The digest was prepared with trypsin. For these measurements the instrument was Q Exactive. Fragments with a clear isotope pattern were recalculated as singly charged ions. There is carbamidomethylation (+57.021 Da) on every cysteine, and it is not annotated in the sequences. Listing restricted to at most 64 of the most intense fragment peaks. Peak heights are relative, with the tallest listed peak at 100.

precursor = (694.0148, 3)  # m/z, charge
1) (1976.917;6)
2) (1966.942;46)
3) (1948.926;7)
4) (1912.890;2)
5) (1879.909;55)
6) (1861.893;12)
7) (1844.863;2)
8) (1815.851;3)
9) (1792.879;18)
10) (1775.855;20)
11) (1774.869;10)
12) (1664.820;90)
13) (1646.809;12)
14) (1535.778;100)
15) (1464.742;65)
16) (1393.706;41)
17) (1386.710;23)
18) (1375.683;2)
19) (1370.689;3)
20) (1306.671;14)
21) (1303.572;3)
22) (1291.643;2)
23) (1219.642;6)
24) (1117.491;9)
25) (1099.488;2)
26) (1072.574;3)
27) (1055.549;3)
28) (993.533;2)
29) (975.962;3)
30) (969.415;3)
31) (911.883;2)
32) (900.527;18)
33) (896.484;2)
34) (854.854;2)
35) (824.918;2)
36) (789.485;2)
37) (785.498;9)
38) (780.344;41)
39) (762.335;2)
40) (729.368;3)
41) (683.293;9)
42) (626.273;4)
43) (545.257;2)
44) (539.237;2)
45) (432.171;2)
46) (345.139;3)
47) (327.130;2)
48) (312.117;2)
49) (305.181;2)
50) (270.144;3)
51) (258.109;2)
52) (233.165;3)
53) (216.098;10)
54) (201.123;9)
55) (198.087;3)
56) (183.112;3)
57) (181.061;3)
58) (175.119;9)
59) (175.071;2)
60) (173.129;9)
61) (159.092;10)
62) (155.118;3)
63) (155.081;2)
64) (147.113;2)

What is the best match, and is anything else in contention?
LSSQEAASSFGDDRLLVER 99%

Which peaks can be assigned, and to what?
173.13 is a2+, 175.07 is int(SS), 175.12 is y1+, 183.11 is b2-H2O+, 198.09 is int(SQ-H2O), 201.12 is b2+, 216.10 is int(SQ), 258.11 is int(QE), 270.14 is b3-H2O+, 327.13 is int(SQE-H2O), 345.14 is int(SQE), 432.17 is int(SSQE), 545.26 is b5+, 785.50 is y6+, 900.53 is y7+, 1055.55 is y9-NH3+, 1072.57 is y9+, 1219.64 is y10+, 1306.67 is y11+, 1375.68 is y12-H2O+, 1393.71 is y12+, 1464.74 is y13+, 1535.78 is y14+, 1646.81 is y15-H2O+, 1664.82 is y15+, 1774.87 is y16-H2O+, 1775.86 is y16-NH3+, 1792.88 is y16+, 1861.89 is y17-H2O+, 1879.91 is y17+, 1948.93 is y18-H2O+, 1966.94 is y18+

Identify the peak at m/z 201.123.
The peak at m/z 201.123 comes from b2+, that is, the first 2 residues (LS), charge 1+.